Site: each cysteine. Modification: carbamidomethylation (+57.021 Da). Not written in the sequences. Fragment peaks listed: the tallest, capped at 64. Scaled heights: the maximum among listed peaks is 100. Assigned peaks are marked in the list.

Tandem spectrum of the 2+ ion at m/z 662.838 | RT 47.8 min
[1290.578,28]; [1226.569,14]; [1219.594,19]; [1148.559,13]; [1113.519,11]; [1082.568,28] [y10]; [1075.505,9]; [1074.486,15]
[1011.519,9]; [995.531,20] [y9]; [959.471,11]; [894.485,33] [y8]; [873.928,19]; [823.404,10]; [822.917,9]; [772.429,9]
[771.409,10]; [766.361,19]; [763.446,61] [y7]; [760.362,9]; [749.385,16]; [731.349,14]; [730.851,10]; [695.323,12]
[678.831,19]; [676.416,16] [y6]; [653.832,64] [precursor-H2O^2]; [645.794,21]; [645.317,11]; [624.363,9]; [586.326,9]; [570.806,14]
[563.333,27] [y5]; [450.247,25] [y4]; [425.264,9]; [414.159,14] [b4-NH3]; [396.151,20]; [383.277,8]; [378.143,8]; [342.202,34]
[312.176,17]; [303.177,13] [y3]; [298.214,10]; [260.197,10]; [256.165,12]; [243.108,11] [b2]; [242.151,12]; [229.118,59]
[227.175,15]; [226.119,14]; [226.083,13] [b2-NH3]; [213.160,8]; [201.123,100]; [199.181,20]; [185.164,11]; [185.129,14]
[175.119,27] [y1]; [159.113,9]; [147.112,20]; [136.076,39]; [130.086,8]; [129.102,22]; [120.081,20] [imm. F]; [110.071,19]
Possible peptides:
1. QNSTMSILFAGR, probability 99%
PTMs: none | Chemical formula: C56H93N17O18S | Monoisotopic mass: 1323.6605 Da | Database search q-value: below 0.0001 | Neutral mass: 1323.661 Da | Residues the ladder does not order: Q1-N2, A10-G11
Likely co-fragmented peptide: DILLAAVSEDSTM(+15.99)AQIHR, 3+, precursor 662.67. Ions: 229.118 is b2 | 312.176 is y2 | 342.202 is b3 | 425.264 is y3 | 959.471 is y8 | 1290.578 is y11

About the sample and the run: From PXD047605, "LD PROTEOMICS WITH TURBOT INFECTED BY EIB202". Derived from Scophthalmus maximus. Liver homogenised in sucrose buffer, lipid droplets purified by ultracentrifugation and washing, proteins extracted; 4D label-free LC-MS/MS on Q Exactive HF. Sample conditions: material: liver lipid droplets; time: 48 hours post-injection; treatment: PBS injection (control). Proteins were digested with trypsin. Acquired on Q Exactive HF with HCD.